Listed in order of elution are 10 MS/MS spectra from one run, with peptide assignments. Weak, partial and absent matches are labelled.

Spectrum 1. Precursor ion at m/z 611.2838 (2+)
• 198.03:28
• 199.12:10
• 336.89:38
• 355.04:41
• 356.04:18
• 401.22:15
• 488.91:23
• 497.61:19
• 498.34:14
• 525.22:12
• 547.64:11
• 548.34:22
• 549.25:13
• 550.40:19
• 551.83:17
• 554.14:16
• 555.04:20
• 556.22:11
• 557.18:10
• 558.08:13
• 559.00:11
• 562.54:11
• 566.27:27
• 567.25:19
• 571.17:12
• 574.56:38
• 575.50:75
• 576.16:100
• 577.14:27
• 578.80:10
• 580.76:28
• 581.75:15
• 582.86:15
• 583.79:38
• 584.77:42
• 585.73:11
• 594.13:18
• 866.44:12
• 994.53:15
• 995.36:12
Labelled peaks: 525.22 [b5-H2O+], 562.54 [parent-H3PO4++], 566.27 [y4+]
Candidates, best first:
1) SRLGEIHDS[Phospho]K: 15%
2) ILQYS[Phospho]EPYK selected as M+1: 10%
3) ILQY[Phospho]SEPYK selected as M+1: 5%
4) something unlisted: 70%
Precursor neutral mass: 1220.553 Da

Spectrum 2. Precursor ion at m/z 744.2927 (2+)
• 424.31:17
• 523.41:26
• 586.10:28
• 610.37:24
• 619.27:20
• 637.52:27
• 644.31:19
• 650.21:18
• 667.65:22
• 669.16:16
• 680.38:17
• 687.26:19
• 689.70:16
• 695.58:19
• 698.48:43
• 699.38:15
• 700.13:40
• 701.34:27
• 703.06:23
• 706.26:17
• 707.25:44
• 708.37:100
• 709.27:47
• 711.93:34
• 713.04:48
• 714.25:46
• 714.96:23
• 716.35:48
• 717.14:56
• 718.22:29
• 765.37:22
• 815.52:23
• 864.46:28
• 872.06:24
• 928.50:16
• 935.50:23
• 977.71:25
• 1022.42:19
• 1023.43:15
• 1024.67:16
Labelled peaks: 765.37 [y5+], 935.50 [y7+], 1022.42 [y8+], 1023.43 [y8+ isotope]
Candidates, best first:
1) YGEDSGLM[Oxidation]Y[Phospho]DLK selected as M+1: 50%
2) something unlisted: 50%
Precursor neutral mass: 1486.571 Da (M+1 peak)

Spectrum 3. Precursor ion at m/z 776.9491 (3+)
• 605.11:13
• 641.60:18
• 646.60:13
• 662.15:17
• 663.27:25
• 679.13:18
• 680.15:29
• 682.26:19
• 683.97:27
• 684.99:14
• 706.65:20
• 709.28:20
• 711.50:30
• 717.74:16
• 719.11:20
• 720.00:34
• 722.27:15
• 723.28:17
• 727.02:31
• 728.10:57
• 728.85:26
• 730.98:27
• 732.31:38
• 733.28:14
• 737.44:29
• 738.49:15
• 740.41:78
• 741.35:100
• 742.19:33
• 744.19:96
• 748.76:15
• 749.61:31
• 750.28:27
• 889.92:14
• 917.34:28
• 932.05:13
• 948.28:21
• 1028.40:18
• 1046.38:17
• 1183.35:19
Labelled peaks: 679.13 [b6+], 706.65 [b12++], 711.50 [y11++], 727.02 [y12-H3PO4++], 744.19 [parent-H3PO4+++], 750.28 [y6+], 889.92 [y14++], 917.34 [y7+], 948.28 [y8-H3PO4+], 1028.40 [y8-H2O+], 1046.38 [y8+], 1183.35 [b10+]
Candidates, best first:
1) FGESEEVEM[Oxidation]EVES[Phospho]DEEDDK selected as M+1: 90%
Elemental formula: C90H135N20O48PS
Share of listed intensity explained: 30%
Protein: Splicing factor 3A subunit 1 (SF3A1, Q15459)
Precursor neutral mass: 2327.825 Da (M+1 peak)
Order taken from the database: F1-E5, V7-E8, M9-E10, D14-K19

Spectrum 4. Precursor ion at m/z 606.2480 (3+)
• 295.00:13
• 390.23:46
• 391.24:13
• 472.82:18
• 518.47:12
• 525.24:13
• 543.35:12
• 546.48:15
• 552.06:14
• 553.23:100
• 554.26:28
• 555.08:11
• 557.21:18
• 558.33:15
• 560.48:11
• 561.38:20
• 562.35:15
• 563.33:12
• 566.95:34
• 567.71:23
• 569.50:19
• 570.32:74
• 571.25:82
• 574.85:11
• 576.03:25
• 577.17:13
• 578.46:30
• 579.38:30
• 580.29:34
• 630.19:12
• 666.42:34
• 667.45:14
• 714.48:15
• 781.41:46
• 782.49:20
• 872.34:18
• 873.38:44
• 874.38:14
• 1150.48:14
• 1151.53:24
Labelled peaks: 390.23 [y4+], 472.82 [y8++], 553.23 [y5+], 666.42 [y6+], 667.45 [y6+ isotope], 714.48 [b11++], 781.41 [y7+], 782.49 [y7+ isotope], 873.38 [b7+], 874.38 [b7+ isotope], 1151.53 [b9+]
Candidates, best first:
1) IQN[Deamidated]T[Phospho]GDYYDLYGGEK: 60%
2) IQ[Deamidated]NT[Phospho]GDYYDLYGGEK: 25%
3) something unlisted: 15%
Protein: Tyrosine-protein phosphatase non-receptor type 11 (PTPN11, Q06124)
Precursor neutral mass: 1815.722 Da

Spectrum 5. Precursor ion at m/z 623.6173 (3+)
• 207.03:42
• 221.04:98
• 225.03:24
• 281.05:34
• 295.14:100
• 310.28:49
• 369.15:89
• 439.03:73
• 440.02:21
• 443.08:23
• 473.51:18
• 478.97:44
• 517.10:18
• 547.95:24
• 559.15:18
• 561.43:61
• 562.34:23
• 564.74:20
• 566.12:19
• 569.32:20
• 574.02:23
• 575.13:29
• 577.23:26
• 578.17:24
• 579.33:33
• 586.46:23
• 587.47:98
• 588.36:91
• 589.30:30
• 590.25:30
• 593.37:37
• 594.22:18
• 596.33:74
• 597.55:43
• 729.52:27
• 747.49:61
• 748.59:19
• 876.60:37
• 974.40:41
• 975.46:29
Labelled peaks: 561.43 [b9++], 729.52 [y7-H2O+], 747.49 [y7+], 974.40 [b8+], 975.46 [b8+ isotope]
Candidates, best first:
1) KEEADY[Phospho]SAFGTDTLIK selected as M+1: 25%
2) something unlisted: 75%
Precursor neutral mass: 1867.830 Da (M+1 peak)

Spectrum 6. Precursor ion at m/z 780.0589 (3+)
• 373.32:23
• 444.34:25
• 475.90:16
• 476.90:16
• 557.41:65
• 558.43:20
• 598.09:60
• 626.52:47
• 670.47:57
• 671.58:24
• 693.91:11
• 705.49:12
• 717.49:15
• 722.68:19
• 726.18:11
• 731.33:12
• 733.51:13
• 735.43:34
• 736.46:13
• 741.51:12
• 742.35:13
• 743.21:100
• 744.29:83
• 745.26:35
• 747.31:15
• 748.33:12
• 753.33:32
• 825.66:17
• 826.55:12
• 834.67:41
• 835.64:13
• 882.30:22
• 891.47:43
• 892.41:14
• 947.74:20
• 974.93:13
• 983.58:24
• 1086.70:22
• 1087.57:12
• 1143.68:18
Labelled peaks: 373.32 [y3+], 444.34 [y4+], 557.41 [y5+], 558.43 [y5+ isotope], 598.09 [y10++], 626.52 [y11++], 670.47 [y6+], 671.58 [y6+ isotope], 733.51 [b12-H2O++], 742.35 [b12++ or y19+++], 834.67 [b14++], 947.74 [b16++], 1086.70 [b9+], 1087.57 [b9+ isotope], 1143.68 [b10+]
Candidates, best first:
1) IDRIEESDQGPY[Phospho]AIILAPTR selected as M+1: 50%
2) IDRIEESDQ[Deamidated]GPY[Phospho]AIILAPTR: 40%
Deamidation and a 13C precursor both add about 1 Da.
Protein: Probable ATP-dependent RNA helicase DDX23 (DDX23, Q9BUQ8)
Precursor neutral mass: 2337.155 Da (M+1 peak)

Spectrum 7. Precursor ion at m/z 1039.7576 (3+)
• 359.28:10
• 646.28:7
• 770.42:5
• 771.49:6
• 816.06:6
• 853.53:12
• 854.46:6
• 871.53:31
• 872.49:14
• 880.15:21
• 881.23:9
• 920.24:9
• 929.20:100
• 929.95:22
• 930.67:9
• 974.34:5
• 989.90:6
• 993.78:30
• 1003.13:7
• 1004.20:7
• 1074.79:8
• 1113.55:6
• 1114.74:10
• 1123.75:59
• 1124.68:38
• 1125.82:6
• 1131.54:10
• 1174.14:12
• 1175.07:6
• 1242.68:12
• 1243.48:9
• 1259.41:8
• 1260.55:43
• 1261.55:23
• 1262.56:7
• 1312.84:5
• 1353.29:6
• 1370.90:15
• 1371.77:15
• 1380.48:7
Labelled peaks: 359.28 [y3+], 646.28 [y6+], 770.42 [b6+], 853.53 [b7-H2O+], 871.53 [b7+ or b15-H2O++], 929.20 [y17++], 993.78 [y18++], 1113.55 [b9-H2O+], 1123.75 [y20++], 1131.54 [b9+], 1242.68 [b10-H2O+ or y11-NH3+], 1259.41 [y11+], 1260.55 [b10+], 1261.55 [b10+ isotope]
Candidates, best first:
1) GIQLY[Phospho]DTPYEPEGQ[Deamidated]SVDS[Phospho]DSESTVSPR: 35%
2) GIQLY[Phospho]DTPYEPEGQSVDSDS[Phospho]ESTVSPR selected as M+1: 15%
3) GIQLY[Phospho]DTPYEPEGQSVDS[Phospho]DSESTVSPR selected as M+1: 15%
4) GIQLY[Phospho]DTPYEPEGQSVDSDSESTVS[Phospho]PR selected as M+1: 5%
5) something unlisted: 30%
Precursor neutral mass: 3116.251 Da

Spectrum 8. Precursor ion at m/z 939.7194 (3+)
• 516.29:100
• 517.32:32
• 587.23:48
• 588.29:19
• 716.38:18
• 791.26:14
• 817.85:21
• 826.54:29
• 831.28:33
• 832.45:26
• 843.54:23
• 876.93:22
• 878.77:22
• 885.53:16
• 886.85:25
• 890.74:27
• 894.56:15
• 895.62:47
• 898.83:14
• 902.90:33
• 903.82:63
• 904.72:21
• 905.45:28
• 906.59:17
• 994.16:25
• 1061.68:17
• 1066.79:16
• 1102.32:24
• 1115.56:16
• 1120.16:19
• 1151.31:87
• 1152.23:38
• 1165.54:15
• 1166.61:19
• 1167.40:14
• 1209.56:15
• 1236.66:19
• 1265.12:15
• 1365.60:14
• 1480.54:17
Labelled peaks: 516.29 [y4+], 517.32 [y4+ isotope], 587.23 [y5+], 588.29 [y5+ isotope], 716.38 [y6+], 791.26 [y14++], 826.54 [y15++], 831.28 [y7+], 878.77 [b17++], 890.74 [y16++], 905.45 [b9-H2O+], 906.59 [b9-H2O+ isotope], 1061.68 [y9+], 1066.79 [b21-H3PO4++], 1102.32 [b22-H3PO4++], 1115.56 [b21++], 1151.31 [b22++], 1165.54 [b11+], 1236.66 [b12+], 1365.60 [b13+], 1480.54 [b14+]
Candidates, best first:
1) GSS[Phospho]PGIQDTLEAEDGAFETDEAPEDR selected as M+1: 70%
2) GS[Phospho]SPGIQDTLEAEDGAFETDEAPEDR selected as M+1: 15%
3) something unlisted: 15%
Same sequence; the site is what is uncertain.
Protein: WD repeat-containing protein 3 (WDR3, Q9UNX4)
Precursor neutral mass: 2816.136 Da (M+1 peak)

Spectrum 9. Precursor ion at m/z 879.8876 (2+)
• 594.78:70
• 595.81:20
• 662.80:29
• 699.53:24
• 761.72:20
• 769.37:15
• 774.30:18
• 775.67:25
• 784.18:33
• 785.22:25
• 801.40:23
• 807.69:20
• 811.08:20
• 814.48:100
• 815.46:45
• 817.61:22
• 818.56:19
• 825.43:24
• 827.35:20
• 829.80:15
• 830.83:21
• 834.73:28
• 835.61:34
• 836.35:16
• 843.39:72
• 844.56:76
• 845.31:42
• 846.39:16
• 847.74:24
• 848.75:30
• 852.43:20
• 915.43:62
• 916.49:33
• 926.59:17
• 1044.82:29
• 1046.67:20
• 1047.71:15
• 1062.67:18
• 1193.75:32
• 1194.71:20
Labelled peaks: 814.48 [y6+], 815.46 [y6+ isotope], 825.43 [b8-H2O+], 843.39 [b8+], 915.43 [y7+], 916.49 [y7+ isotope], 1046.67 [y8+], 1047.71 [y8+ isotope], 1193.75 [y9+], 1194.71 [y9+ isotope]
Candidates, best first:
1) TAGTSFM[Oxidation]MTPY[Phospho]VVTR selected as M+1: 35%
2) TAGTSFMM[Oxidation]TPY[Phospho]VVTR selected as M+1: 25%
3) TAGTSFMM[Oxidation]TPYVVT[Phospho]R selected as M+1: 5%
4) something unlisted: 35%
Same sequence; the site is what is uncertain.
Precursor neutral mass: 1757.761 Da (M+1 peak)

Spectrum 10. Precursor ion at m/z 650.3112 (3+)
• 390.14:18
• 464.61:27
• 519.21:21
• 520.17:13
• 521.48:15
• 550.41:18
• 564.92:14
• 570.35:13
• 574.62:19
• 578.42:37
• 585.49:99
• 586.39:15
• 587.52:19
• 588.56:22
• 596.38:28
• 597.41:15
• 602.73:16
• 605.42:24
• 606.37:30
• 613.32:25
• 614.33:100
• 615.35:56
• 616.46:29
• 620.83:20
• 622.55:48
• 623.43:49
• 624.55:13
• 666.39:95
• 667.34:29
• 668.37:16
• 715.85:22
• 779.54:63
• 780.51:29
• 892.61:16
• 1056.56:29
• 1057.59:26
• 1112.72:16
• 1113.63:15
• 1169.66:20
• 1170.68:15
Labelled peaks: 390.14 [y3+], 519.21 [y4+], 585.49 [b11++], 596.38 [b7-H2O+], 614.33 [b7+], 666.39 [y5+], 667.34 [y5+ isotope], 779.54 [y6+], 780.51 [y6+ isotope], 892.61 [y7+], 1056.56 [b10+], 1169.66 [b11+], 1170.68 [b11+ isotope]
Candidates, best first:
1) GAPTSTVY[Phospho]AQILFEENK selected as M+1: 80%
2) GAPTSTVY[Phospho]AQ[Deamidated]ILFEENK: 10%
Deamidation and a 13C precursor both add about 1 Da.
Protein: V-set and transmembrane domain-containing protein 4 (VSTM4, Q8IW00)
Precursor neutral mass: 1947.912 Da (M+1 peak)

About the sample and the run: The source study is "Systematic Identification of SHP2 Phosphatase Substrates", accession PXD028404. Origin (species): Homo sapiens. The study identifies direct substrates of the tyrosine phosphatase SHP2 (PTPN11) by combining three phosphoproteomic experiments in SHP2-knockout HEK293 cells re-expressing wild-type or substrate-trapping (C459S/D425A) SHP2 after EGF stimulation. The experiments are pull-down of the trapping mutant complex, global phosphotyrosine profiling, and an in vitro dephosphorylation assay of vanadate-released trapped substrates. DOK1 pull-downs were used for validation. Conditions of this sample: strain: HEK293 SHP2 knockout; material: cells; genotype: SHP2 C459S/D425A substrate-trapping mutant; treatment: EGF; extract: global, PT66 phosphotyrosine antibody and PolyMAC enrichment. Digestion enzyme: trypsin. The peptide ions were fragmented by CID; the mass spectrometer was LTQ Orbitrap Velos. Fragment tolerance: 0.5 m/z.